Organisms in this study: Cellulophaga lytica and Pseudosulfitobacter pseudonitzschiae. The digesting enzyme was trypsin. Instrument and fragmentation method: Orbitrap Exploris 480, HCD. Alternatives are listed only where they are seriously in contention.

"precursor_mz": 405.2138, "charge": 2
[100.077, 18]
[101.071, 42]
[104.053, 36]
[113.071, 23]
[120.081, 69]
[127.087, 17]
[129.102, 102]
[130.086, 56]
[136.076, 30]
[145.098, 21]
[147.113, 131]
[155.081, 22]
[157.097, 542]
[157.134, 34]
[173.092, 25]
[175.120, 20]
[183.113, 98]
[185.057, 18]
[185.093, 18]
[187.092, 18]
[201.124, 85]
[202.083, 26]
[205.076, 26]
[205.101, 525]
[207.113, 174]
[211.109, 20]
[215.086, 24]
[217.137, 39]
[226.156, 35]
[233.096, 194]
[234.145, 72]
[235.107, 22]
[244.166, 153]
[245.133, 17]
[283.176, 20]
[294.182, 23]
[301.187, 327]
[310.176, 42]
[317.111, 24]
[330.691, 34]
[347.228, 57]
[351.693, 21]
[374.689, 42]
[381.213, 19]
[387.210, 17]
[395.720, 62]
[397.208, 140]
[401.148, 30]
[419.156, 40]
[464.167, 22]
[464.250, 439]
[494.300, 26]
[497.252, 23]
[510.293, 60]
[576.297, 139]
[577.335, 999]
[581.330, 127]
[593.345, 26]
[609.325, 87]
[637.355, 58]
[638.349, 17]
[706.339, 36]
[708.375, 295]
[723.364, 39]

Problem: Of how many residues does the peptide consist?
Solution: 7 residues in total.

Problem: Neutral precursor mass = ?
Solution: With 1.00728 as the proton mass, (m/z − 1.00728) × 2 = 808.413 Da.

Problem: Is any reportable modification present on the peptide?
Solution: No modifications to list.

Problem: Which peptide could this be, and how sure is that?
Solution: TMIYGPK (prob. 90%)

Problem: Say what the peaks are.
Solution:
imm M	104.05
GP-CO internal	127.09
y1-H2O	129.10
y1-NH3	130.09
imm Y	136.08
y1	147.11
GP internal	155.08
a2	205.10
b2-H2O	215.09
MI-CO internal	217.14
y2-H2O	226.16
b2	233.10
y2	244.17
MI internal	245.13
y3-H2O	283.18
y3	301.19
y4	464.25
y5	577.34
y6	708.38

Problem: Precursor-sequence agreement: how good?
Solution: Using the theoretical m/z of 405.2149, one obtains an error of -2.8 ppm.

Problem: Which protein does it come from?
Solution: Large ribosomal subunit protein uL23 (rplW, F0REZ4, Cellulophaga lytica), residues 53 to 59.

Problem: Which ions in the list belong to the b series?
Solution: b2.